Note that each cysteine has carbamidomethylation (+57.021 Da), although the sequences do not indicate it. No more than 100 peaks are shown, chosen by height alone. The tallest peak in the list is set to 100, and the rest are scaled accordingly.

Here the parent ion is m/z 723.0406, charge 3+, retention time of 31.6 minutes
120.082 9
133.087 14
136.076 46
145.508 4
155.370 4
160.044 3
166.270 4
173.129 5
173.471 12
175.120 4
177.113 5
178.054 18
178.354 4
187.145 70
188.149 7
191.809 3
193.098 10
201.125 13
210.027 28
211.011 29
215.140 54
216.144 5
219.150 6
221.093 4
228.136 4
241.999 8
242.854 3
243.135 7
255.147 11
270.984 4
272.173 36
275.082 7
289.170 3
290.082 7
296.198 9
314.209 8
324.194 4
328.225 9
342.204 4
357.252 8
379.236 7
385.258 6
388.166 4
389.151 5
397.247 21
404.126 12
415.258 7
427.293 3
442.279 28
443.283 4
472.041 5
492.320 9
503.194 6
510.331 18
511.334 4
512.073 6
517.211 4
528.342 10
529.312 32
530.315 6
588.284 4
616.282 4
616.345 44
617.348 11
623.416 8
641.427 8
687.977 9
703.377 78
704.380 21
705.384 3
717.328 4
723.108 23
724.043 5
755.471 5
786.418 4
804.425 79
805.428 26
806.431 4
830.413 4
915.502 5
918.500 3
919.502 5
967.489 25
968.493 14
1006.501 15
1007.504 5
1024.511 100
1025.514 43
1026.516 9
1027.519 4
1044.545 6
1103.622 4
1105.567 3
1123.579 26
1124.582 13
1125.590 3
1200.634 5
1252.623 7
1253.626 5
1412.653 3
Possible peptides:
* TIISLLNCEVGYTSSSGLPR | confident, 99%
Formula: C93H155N25O32S
Precursor error: +0.4 ppm
Explained intensity: 79%
Bond coverage: 18 of 19
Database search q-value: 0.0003
Protein: Putative aspartate transaminase (KsCSTR_47660, A0A6G7GXV2)
Residues: 59-78
Species: Kuenenia stuttgartiensis
Observed mass: 2166.100 Da
Peaks accounted for:
175.120: y1 +R
272.173: y2 +P
385.258: y3 +L
442.279: y4 +G
529.312: y5 +S
616.345: y6 +S
703.377: y7 +S
804.425: y8 +T
967.489: y9 +Y
1024.511: y10 +G
1123.579: y11 +V
1252.623: y12 +E
1412.653: y13 +C
215.140: b2 +TI
328.225: b3 +I
415.258: b4 +S
528.342: b5 +L
641.427: b6 +L
755.471: b7 +N
915.502: b8 +C
1044.545: b9 +E
1200.634: b11 +VG
255.147: y2-NH3
786.418: y8-H2O
1006.501: y10-H2O
1105.567: y11-H2O
397.247: b4-H2O
510.331: b5-H2O
623.416: b6-H2O
187.145: a2
173.129: internal IS-CO
193.098: internal GY-CO
201.125: internal IS
221.093: internal GY
228.136: internal LN
275.082: internal NC
290.082: internal CE
296.198: internal IIS-H2O
314.209: internal IIS
388.166: internal LNC
389.151: internal CEV
404.126: internal NCE
427.293: internal IISL
503.194: internal NCEV
517.211: internal LNCE
136.076: imm(Y)
188.149: a2 isotope
216.144: b2 isotope
443.283: y4 isotope
511.334: b5-H2O isotope
530.315: y5 isotope
617.348: y6 isotope
704.380: y7 isotope
705.384: y7 2nd isotope
805.428: y8 isotope
806.431: y8 2nd isotope
968.493: y9 isotope
1007.504: y10-H2O isotope
1025.514: y10 isotope
1026.516: y10 2nd isotope
1027.519: y10 3rd isotope
1124.582: y11 isotope
1125.590: y11 2nd isotope
1253.626: y12 isotope

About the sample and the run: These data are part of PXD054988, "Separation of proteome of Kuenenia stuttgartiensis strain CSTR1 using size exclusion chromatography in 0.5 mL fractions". The specimen is from Candidatus Kuenenia stuttgartensis. Sample details: run type: fraction series; strain: CSTR1; material: cell extract; extract: size exclusion fraction F3 (0.5 mL); fraction: F3. The protein sample was treated with trypsin for digestion. Run on Orbitrap Fusion, fragmented with HCD.